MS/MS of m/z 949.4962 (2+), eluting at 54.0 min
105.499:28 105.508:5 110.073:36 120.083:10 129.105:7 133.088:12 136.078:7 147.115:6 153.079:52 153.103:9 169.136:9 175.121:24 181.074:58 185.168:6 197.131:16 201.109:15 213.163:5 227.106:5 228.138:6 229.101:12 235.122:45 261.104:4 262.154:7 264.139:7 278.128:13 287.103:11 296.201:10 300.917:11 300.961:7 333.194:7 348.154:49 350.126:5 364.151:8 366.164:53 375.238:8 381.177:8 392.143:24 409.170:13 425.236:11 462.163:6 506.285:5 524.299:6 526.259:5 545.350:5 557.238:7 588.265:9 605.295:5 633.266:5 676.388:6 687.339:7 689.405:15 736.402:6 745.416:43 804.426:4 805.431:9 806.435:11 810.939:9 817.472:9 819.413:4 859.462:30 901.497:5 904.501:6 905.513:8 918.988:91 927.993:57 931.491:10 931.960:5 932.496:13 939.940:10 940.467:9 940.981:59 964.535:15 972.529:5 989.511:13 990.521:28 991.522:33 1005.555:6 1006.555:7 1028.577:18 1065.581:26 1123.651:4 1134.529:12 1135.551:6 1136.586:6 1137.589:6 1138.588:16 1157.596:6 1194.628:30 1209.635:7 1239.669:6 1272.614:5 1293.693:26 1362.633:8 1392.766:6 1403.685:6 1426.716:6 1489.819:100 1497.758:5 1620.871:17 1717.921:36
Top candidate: (+43.01)-HPMPVVETFQGSGIISR
Certainty: high
Modifications: carbamylation on the N-terminus | Molecular formula: C83H132N24O25S | Calculated mass: 1896.9516 Da | Residues whose order the peaks leave open: G11-S12, G13-I14
Annotated peaks: Imm-H = 110.073, Imm-F = 120.083, a1 = 153.079, int PV-CO = 169.136, y1 = 175.121, b1 = 181.074, int PV = 197.131, y2 = 262.154, b2 = 278.128, int PVV = 296.201, y3 = 375.238, a3 = 381.177, b3 = 409.170, int PMPVV = 524.299, y5 = 545.350, b5 = 605.295, y7 = 689.405, y14-H2O^2+ = 736.402, y14^2+ = 745.416, y15^2+ = 810.939, y8 = 817.472, y16^2+ = 859.462, p-NH3^2+ = 940.981, y9 = 964.535, y10 = 1065.581, y11 = 1194.628, y12 = 1293.693, y13 = 1392.766, y14 = 1489.819, y15 = 1620.871, y16 = 1717.921

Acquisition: Experimental condition: material: bacterial cells; medium: meat simulation medium; time: exponential growth phase. The peptides result from digestion with trypsin. Fragment spectra were generated by HCD and measured on Q Exactive HF-X.